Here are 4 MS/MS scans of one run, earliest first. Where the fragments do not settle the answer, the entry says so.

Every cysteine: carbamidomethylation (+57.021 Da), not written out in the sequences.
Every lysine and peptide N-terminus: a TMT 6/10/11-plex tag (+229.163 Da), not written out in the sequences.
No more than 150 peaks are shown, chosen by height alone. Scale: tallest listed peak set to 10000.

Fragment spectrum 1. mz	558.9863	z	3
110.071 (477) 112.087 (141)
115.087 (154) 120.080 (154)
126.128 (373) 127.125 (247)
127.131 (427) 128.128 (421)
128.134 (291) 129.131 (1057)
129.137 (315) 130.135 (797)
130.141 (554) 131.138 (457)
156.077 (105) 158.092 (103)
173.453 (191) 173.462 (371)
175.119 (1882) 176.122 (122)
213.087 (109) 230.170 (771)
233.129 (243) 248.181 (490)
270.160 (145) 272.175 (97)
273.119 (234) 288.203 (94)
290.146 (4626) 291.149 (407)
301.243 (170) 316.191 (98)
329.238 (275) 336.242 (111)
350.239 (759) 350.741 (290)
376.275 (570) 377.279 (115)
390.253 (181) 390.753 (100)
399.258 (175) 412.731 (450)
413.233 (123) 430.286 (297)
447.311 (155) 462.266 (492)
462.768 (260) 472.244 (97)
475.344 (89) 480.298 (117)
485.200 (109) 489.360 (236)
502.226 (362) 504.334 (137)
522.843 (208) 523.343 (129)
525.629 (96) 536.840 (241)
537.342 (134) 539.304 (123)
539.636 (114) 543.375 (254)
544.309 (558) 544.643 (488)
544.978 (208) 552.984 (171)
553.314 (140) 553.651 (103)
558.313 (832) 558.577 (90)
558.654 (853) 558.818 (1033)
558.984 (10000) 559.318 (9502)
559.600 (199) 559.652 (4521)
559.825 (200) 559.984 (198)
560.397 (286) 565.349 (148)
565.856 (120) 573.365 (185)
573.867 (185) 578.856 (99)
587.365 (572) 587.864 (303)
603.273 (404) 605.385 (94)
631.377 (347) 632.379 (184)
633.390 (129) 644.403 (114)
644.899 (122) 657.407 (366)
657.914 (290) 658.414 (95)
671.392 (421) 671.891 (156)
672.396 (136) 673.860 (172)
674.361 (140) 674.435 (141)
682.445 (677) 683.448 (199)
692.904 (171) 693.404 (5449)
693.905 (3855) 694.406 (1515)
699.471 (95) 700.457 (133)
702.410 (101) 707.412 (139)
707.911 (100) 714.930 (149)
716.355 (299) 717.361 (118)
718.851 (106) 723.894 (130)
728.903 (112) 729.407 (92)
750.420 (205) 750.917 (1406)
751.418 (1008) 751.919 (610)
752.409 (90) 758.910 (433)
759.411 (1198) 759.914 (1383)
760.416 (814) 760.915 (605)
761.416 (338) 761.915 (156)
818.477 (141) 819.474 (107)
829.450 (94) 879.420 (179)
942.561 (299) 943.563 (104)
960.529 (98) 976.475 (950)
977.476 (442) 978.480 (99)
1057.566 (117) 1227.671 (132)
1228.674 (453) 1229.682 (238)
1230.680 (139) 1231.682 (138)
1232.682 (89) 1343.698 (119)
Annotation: immonium R-NH3 (112.087), tag reporter (126.128), tag reporter (127.125), tag reporter (127.131), tag reporter (128.128), tag reporter (128.134), tag reporter (129.131), tag reporter (129.137), tag reporter (130.135), tag reporter (130.141), tag reporter (131.138), y1-NH3 (158.092), y1 (175.119), y1 isotope (176.122), internal PN[Deamidated] (213.087), tag ion (230.170), y2-NH3 (273.119), y2 (290.146), y2 isotope (291.149), a1 (301.243), b1 (329.238), b4++ (350.239), b4++ isotope (350.741), b5-NH3++ (390.253), b5-NH3++ isotope (390.753), b2 (430.286), b6++ (480.298), y4-NH3 (485.200), y4 (502.226), b7++ (536.840), b7++ isotope (537.342), b3 (543.375), precursor-H2O+++ (552.984), precursor-H2O+++ isotope (553.314), precursor-H2O+++ 2nd isotope (553.651), precursor+++ (558.984), precursor+++ isotope (559.318), precursor+++ 2nd isotope (559.652), precursor+++ 3rd isotope (559.984), b8++ (587.365), b8++ isotope (587.864), y5 (603.273), y11++ (673.860), y11++ isotope (674.361), b4-NH3 (682.445), b4-NH3 isotope (683.448), b10++ (693.404), b10++ isotope (693.905), b10++ 2nd isotope (694.406), b4 (699.471), y6 (716.355), y6 isotope (717.361), b11++ (750.917), b11++ isotope (751.418), b11++ 2nd isotope (751.919), y7 (879.420), b6-NH3 (942.561), b6-NH3 isotope (943.563), y8 (976.475), y8 isotope (977.476), y8 2nd isotope (978.480)
Proposed peptide: VTLRPYLTPN[Deamidated]DR, 99%
Molecular formula: C72[13C]4H124N19[15N]O22
Cleavages seen: 10 of 11
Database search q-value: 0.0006
Protein: Aminopeptidase N (ANPEP, P15144)
Position in protein: 87-98
Residues the ladder does not order: P9-N10

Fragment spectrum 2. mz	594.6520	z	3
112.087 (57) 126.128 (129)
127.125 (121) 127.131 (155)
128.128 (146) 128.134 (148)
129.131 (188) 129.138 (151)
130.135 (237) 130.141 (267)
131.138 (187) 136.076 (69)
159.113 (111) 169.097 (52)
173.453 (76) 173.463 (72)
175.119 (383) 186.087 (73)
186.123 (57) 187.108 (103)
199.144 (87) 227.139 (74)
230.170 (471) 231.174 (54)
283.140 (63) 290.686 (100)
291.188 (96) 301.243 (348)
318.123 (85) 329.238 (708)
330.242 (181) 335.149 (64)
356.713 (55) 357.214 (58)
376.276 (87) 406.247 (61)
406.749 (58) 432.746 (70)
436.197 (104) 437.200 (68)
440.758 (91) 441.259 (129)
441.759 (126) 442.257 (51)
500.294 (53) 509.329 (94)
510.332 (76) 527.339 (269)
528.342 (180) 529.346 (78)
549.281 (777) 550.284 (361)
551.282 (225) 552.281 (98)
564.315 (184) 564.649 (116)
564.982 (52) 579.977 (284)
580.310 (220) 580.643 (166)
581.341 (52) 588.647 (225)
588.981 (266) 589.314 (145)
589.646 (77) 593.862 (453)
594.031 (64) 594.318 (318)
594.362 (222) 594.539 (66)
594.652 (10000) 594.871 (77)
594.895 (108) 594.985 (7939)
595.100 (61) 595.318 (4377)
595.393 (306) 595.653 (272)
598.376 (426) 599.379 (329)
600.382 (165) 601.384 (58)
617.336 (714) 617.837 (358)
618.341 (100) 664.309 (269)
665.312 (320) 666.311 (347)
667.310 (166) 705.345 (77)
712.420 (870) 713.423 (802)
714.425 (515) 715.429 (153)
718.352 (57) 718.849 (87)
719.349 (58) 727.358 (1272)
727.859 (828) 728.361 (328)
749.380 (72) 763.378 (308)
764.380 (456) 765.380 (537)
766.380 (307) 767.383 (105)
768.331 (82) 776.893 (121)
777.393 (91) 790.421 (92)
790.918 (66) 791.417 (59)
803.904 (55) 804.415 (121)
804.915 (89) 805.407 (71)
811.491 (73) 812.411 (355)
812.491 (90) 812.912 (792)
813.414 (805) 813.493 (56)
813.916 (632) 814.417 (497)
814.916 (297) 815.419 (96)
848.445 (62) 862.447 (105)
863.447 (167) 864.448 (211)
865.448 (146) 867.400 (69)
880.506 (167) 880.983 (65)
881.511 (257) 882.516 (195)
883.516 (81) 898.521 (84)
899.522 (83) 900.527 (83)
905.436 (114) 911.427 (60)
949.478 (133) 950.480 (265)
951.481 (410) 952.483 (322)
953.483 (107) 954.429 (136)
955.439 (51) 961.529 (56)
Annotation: none
Proposed peptide: not identified

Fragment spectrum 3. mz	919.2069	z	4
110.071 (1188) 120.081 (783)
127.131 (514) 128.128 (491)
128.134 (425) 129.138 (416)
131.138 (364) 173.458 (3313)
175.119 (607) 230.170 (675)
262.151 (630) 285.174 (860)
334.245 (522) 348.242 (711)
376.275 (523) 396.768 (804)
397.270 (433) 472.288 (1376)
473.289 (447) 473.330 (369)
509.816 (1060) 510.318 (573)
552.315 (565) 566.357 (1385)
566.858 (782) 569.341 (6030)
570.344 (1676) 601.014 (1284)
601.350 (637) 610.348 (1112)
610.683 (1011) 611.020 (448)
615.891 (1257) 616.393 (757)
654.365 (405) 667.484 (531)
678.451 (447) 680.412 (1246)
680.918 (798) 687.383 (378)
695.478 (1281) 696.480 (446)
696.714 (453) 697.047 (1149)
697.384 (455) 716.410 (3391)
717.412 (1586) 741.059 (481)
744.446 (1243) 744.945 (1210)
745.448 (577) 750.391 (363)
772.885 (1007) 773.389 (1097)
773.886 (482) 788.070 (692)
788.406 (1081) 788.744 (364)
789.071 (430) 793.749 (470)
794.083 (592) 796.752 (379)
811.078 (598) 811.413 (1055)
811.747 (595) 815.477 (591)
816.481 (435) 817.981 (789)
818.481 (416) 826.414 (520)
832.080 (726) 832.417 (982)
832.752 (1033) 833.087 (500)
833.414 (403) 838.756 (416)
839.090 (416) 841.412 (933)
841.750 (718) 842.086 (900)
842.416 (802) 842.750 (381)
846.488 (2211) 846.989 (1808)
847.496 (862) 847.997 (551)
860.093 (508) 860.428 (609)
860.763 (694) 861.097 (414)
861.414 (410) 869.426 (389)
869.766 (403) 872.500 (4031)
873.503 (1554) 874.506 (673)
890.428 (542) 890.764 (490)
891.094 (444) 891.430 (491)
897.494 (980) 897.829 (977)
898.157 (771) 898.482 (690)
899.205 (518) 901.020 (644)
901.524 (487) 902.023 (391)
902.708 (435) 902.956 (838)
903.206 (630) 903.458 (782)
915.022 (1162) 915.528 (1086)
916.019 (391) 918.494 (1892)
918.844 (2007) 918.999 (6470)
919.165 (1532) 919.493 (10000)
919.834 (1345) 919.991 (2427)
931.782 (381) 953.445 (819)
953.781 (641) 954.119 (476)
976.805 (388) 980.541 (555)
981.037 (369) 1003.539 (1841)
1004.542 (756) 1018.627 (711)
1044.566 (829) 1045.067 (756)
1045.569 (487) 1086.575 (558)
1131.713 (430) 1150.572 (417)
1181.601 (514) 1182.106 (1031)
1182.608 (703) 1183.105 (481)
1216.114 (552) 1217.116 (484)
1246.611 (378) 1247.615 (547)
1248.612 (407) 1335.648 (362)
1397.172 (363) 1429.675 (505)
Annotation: immonium H (110.071), immonium F (120.081), tag reporter (127.131), tag reporter (128.128), tag reporter (128.134), tag reporter (129.138), tag reporter (131.138), y1 (175.119), tag ion (230.170), y2 (262.151), y5++ (285.174), b4++ (348.242), b5++ (396.768), b5++ isotope (397.270), y4 (472.288), y4 isotope (473.289), b7++ (509.816), b7++ isotope (510.318), y5-NH3 (552.315), b8++ (566.357), b8++ isotope (566.858), y5 (569.341), y5 isotope (570.344), b14+++ (610.348), b14+++ isotope (610.683), b14+++ 2nd isotope (611.020), b9++ (615.891), b9++ isotope (616.393), a4 (667.484), b4-NH3 (678.451), b10++ (680.412), b10++ isotope (680.918), b4 (695.478), b4 isotope (696.480), b16+++ (696.714), b16+++ isotope (697.047), b16+++ 2nd isotope (697.384), y6 (716.410), y6 isotope (717.412), b11++ (744.446), b11++ isotope (744.945), b11++ 2nd isotope (745.448), b18+++ (788.070), b18+++ isotope (788.406), b18+++ 2nd isotope (788.744), b18+++ 3rd isotope (789.071), y7 (815.477), y7 isotope (816.481), b12++ (817.981), b12++ isotope (818.481), b19+++ (841.412), b19+++ isotope (841.750), b19+++ 2nd isotope (842.086), b19+++ 3rd isotope (842.416), b13++ (846.488), b13++ isotope (846.989), b13++ 2nd isotope (847.496), b13++ 3rd isotope (847.997), y8 (872.500), y8 isotope (873.503), y8 2nd isotope (874.506), b20+++ (890.428), b20+++ isotope (890.764), b20+++ 2nd isotope (891.094), b20+++ 3rd isotope (891.430), precursor-CH4SO++++ (902.708), precursor-CH4SO++++ isotope (902.956), precursor-CH4SO++++ 2nd isotope (903.206), precursor-CH4SO++++ 3rd isotope (903.458), b14++ (915.022), b14++ isotope (915.528), b15++ (980.541), b15++ isotope (981.037), y9 (1003.539), y9 isotope (1004.542), b7 (1018.627), b16++ (1044.566), b16++ isotope (1045.067), b16++ 2nd isotope (1045.569), y10-CH4SO (1086.575), b8 (1131.713), y10 (1150.572), b18++ (1181.601), b18++ isotope (1182.106), b18++ 2nd isotope (1182.608), b18++ 3rd isotope (1183.105), y11-CH4SO (1246.611), y11-CH4SO isotope (1247.615), y11-CH4SO 2nd isotope (1248.612)
Proposed peptide: RVPLPPELVEQFGHMQCNCM[Oxidation]MGVFPPISR via the M+2 peak, 65%; or RVPLPPELVEQFGHMQCN[Deamidated]CM[Oxidation]MGVFPPISR via the M+1 peak, 30%
Protein: Nuclear pore complex protein Nup155 (NUP155, O75694)
Position in protein: 86-114

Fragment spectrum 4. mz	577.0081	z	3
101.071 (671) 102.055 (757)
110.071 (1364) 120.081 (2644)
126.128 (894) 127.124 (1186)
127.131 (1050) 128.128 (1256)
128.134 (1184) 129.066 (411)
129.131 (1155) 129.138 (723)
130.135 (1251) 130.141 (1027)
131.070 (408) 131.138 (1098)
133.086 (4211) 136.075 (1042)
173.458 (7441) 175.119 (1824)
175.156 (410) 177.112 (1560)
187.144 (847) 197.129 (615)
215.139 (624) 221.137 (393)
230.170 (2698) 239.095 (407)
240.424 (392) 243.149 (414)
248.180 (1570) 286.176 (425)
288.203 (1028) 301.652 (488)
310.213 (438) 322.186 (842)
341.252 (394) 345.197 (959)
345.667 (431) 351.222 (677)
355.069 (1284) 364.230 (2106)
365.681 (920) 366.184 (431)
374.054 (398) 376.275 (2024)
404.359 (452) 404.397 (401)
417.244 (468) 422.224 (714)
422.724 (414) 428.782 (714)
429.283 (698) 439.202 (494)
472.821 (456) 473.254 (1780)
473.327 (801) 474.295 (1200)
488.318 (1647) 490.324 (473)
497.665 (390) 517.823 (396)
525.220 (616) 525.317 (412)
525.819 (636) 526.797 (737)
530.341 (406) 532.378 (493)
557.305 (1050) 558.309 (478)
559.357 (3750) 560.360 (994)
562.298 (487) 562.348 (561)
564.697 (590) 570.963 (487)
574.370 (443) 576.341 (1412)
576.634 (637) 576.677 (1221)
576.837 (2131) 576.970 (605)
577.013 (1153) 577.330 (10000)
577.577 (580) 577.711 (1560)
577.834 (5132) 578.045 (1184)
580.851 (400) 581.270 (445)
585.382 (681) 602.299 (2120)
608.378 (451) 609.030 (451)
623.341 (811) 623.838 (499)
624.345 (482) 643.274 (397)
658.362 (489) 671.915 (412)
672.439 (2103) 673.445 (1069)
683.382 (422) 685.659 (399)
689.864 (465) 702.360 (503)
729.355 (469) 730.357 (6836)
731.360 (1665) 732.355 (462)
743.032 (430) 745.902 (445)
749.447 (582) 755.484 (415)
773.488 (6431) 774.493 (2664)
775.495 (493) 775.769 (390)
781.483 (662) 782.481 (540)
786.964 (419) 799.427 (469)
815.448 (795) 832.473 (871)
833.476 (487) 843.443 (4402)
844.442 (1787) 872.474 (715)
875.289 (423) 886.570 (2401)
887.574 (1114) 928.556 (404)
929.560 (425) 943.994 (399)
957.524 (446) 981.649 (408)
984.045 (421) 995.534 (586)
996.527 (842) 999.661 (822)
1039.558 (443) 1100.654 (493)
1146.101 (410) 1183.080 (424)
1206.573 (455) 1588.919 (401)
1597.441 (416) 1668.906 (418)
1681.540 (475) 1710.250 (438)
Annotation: immonium Q (101.071), immonium E (102.055), tag reporter (126.128), tag reporter (127.124), tag reporter (127.131), tag reporter (128.128), tag reporter (128.134), tag reporter (129.131), tag reporter (129.138), tag reporter (130.135), tag reporter (130.141), tag reporter (131.138), y1 (175.119), tag ion (230.170), internal TLA (286.176), y2 (288.203), b1 (345.197), b2 (473.254), y4 (488.318), y5 (559.357), y5 isotope (560.360), b3 (602.299), y6 (672.439), y6 isotope (673.445), a4 (702.360), b4 (730.357), b4 isotope (731.360), y7-H2O (755.484), y7 (773.488), y7 isotope (774.493), y7 2nd isotope (775.495), a5 (815.448), b5 (843.443), b5 isotope (844.442), y8 (886.570), y8 isotope (887.574), y9-H2O (981.649), y9 (999.661), b7-H2O (1039.558)
Proposed peptide: N[Deamidated]QEQLLTLASILR, 99%
Molecular formula: C73[13C]4H134N19[15N]O24
Cleavages seen: 11 of 12
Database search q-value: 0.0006
Protein: Heme-binding protein 2 (HEBP2, Q9Y5Z4)
Position in protein: 151-163
Residues the ladder does not order: S10-I11

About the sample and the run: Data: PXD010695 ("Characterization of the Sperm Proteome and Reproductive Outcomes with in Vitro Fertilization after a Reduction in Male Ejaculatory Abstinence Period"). Taxon: Homo sapiens. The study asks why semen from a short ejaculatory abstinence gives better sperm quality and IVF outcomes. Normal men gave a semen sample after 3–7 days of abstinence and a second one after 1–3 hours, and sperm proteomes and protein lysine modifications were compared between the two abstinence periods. Sample conditions: material: sperm from semen; clinical group: normal. Peptides were produced with trypsin as the protease. MS2 spectra: HCD, acquired on Orbitrap Fusion.